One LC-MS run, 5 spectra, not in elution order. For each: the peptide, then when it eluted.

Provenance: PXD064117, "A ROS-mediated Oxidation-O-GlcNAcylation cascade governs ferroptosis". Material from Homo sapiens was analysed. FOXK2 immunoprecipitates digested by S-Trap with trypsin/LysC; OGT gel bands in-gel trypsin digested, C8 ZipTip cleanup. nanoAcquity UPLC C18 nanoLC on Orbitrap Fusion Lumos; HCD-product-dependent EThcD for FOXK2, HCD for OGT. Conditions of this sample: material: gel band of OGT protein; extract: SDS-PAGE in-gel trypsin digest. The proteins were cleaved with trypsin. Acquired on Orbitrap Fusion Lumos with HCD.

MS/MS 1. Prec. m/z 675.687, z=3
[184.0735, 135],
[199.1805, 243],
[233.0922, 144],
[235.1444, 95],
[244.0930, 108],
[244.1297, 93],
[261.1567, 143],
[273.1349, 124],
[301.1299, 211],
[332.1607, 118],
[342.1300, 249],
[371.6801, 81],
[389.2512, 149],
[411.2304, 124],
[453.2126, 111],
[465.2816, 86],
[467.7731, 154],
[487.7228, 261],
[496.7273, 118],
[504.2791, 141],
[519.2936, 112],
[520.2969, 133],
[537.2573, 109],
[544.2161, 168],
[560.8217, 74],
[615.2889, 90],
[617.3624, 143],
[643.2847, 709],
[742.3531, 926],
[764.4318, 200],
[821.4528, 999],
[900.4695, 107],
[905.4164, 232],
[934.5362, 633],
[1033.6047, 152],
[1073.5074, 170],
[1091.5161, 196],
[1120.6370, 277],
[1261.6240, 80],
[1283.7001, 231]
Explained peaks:
261.1567  y(2)
389.2512  y(3)
504.2791  y(4)
617.3624  y(5)
764.4318  y(6)
821.4528  y(7)
411.2304  y(7)(2+)
934.5362  y(8)
467.7731  y(8)(2+)
1033.6047  y(9)
1120.6370  y(10)
560.8217  y(10)(2+)
1283.7001  y(11)
301.1299  b(2)
544.2161  b(5)
643.2847  b(6)
742.3531  b(7)
371.6801  b(7)(2+)
905.4164  b(8)
453.2126  b(8)(2+)
496.7273  b(9)(2+)
1091.5161  b(10)
1261.6240  b(12)
244.1297  y(2)-NH3
487.7228  b(9)-H2O(2+)
1073.5074  b(10)-H2O
537.2573  b(10)-H2O(2+)
273.1349  a(2)
615.2889  a(6)
244.0930  int AGD
What it could be:
* HYAGDVVYSVIGFIDKNK [near certain]
tR = 44.0 min

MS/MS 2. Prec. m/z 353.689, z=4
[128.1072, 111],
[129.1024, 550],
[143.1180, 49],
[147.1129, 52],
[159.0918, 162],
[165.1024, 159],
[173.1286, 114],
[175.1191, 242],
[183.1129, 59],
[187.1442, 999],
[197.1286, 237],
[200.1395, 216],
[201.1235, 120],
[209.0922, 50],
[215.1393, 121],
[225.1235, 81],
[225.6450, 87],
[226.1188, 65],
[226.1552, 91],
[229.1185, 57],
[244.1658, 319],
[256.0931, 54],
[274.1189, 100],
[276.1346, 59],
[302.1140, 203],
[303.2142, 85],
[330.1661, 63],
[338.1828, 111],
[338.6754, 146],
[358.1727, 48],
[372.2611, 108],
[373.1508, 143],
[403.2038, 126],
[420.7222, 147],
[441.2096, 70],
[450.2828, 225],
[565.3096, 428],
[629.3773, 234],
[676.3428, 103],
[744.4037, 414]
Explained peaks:
175.1191  y(1)
303.2142  y(2)
450.2828  y(3)
225.6450  y(3)(2+)
565.3096  y(4)
420.7222  y(6)(2+)
358.1727  b(3)
676.3428  y(5)-NH3
338.1828  y(5)-H2O(2+)
338.6754  y(5)-NH3(2+)
226.1188  b(2)-NH3
441.2096  b(4)-H2O
330.1661  int DTL
What it could be:
* NKDTLFQDFKR [near certain]
tR = 25.9 min

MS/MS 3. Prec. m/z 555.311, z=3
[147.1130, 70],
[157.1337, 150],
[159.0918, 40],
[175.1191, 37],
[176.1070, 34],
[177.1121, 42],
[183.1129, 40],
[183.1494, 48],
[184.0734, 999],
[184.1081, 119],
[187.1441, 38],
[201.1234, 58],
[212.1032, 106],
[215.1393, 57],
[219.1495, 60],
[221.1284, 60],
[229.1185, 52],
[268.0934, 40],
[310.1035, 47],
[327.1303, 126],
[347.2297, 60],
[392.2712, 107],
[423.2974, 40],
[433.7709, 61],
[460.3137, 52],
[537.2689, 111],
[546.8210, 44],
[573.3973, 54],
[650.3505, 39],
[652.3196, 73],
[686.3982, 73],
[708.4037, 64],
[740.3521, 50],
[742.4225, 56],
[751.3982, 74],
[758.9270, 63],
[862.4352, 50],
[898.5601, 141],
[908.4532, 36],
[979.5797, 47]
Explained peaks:
147.1130  y(1)
537.2689  y(5)
650.3505  y(6)
751.3982  y(7)
708.4037  y(13)(2+)
758.9270  y(14)(2+)
686.3982  b(6)
862.4352  y(8)-NH3
221.1284  a(2)
What it could be:
* FTARPLVQTIFEGGK [near certain]
tR = 37.0 min

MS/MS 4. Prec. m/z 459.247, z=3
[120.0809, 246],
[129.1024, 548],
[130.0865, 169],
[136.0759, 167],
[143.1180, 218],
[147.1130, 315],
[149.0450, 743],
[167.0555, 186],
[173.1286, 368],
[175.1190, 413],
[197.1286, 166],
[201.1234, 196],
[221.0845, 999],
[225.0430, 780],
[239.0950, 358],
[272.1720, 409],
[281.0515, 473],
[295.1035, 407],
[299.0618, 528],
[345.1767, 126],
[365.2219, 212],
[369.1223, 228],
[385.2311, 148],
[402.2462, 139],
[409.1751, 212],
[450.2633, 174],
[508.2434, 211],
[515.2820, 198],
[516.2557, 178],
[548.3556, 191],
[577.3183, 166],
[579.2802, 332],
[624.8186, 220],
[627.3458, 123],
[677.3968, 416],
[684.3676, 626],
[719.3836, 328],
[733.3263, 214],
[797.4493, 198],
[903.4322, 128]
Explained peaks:
147.1130  y(1)
409.1751  y(3)
508.2434  y(4)
579.2802  y(5)
627.3458  b(5)
684.3676  b(6)
797.4493  b(7)
129.1024  y(1)-H2O
130.0865  y(1)-NH3
345.1767  y(3)-CH4SO
515.2820  y(5)-CH4SO
What it could be:
* LIRDEGLAVM[+15.9949]DK [near certain]
tR = 22.2 min

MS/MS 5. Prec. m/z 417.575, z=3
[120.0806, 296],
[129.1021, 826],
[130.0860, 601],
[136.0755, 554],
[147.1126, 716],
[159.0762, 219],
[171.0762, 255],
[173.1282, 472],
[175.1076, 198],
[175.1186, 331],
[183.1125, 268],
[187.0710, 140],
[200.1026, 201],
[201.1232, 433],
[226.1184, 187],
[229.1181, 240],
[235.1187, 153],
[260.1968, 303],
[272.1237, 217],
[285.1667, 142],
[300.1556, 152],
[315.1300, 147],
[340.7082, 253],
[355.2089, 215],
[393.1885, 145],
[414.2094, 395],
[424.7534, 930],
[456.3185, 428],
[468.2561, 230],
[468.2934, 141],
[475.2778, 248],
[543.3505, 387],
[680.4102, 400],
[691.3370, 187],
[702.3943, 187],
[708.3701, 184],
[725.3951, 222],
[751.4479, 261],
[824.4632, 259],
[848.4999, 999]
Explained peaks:
147.1126  y(1)
260.1968  y(2)
456.3185  y(4)
543.3505  y(5)
680.4102  y(6)
340.7082  y(6)(2+)
751.4479  y(7)
848.4999  y(8)
424.7534  y(8)(2+)
475.2778  y(9)(2+)
201.1232  b(2)
708.3701  b(7)
129.1021  y(1)-H2O
130.0860  y(1)-NH3
183.1125  b(2)-H2O
173.1282  a(2)
300.1556  int TTP
393.1885  int PAHS
What it could be:
* LSTTPAHSPVLK [near certain]
tR = 21.0 min